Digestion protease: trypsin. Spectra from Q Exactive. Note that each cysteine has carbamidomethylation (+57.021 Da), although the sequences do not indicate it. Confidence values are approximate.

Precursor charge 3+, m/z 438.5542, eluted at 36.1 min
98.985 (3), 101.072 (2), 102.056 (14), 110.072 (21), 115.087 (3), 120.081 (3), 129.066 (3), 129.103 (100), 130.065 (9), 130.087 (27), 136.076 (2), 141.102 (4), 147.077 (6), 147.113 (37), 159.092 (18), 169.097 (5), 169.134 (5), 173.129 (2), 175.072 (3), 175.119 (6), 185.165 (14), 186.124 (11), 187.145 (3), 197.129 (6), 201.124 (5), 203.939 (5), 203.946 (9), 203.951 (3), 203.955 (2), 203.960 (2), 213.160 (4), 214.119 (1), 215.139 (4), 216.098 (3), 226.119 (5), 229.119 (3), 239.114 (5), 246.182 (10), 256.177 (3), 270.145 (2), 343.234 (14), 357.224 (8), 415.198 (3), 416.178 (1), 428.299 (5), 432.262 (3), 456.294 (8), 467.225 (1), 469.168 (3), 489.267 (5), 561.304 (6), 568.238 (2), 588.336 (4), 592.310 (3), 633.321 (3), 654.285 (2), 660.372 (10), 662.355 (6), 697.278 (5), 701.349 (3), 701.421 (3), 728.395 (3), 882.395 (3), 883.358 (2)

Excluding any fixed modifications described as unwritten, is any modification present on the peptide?
No, nothing to report.

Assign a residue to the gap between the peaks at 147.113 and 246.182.
Difference 99.069, in line with valine (V) (residue mass 99.068).

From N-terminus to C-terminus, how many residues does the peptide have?
The peptide is 11 residues long.

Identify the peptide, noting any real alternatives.
GKDDTHVEWVK (near certain)

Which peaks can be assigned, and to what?
E immonium = 102.06 | H immonium = 110.07 | y1-H2O = 129.10 | y1-NH3 = 130.09 | y1 = 147.11 | W immonium = 159.09 | b2-NH3 = 169.10 | b2 = 186.12 | y2 = 246.18 | int. VEW = 415.20 | b4 = 416.18 | y3 = 432.26 | int. THVE = 467.23 | int. DDTH = 469.17 | y4 = 561.30 | b6 = 654.29 | y5 = 660.37 | b8 = 882.40